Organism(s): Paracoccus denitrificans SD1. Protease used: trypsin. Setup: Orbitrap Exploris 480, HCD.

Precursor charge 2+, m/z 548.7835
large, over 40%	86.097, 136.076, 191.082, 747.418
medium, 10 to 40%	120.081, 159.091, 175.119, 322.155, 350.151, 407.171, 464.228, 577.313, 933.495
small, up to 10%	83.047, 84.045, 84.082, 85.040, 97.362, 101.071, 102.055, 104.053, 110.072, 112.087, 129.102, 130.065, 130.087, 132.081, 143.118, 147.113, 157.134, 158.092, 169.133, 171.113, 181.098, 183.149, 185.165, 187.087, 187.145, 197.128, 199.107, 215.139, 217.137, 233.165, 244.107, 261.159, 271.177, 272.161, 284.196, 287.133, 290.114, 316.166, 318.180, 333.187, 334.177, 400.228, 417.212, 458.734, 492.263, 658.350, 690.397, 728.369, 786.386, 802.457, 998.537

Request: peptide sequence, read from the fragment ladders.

The uncharged mass of the precursor at m/z 548.7835 (2+) is 1095.552 Da.

y ladder, starting at 19.018 for water plus a proton, read from the C-terminus:
y1 175.119: +156.101 = R
y3 333.187: +158.068 = tentatively A + S, or G + T, order unknown
y4 464.228: +131.041 = M
y5 577.313: +113.085 = L/I
y6 690.397: +113.084 = L/I
y7 747.418: +57.021 = G
y8 933.495: +186.077 = W
The whole peptide (MH+) lies 163.06 above the last y ion, matching Y

b series, N-terminal residue first, counted from a proton (1.007):
b2 350.151: +349.144 = tentatively W + Y, order unknown
b3 407.171: +57.020 = G

Reading, N- to C-terminus: YWGLLM[158.068]R (unresolved stretches are given as masses). Each L may be isoleucine.

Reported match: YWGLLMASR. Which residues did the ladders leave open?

158.068 = AS (calculated 158.069)
Whole peptide: calculated 1095.554 Da, measured 1095.552.

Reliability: almost certain, 99%
Ions assigned: 747.418: y7, 136.076: imm(Y), 86.097: imm(L/I), 322.155: a2, 175.119: y1, 577.313: y5, 159.091: imm(W), 933.495: y8, 464.228: y4, 350.151: b2, 407.171: b3, 104.053: imm(M), 690.397: y6, 171.113: GL internal, 284.196: GLL internal, 333.187: y3, 112.087: imm(R-NH3), 143.118: GL-CO internal, 244.107: WG internal, 458.734: y8-NH3²⁺, 158.092: y1-NH3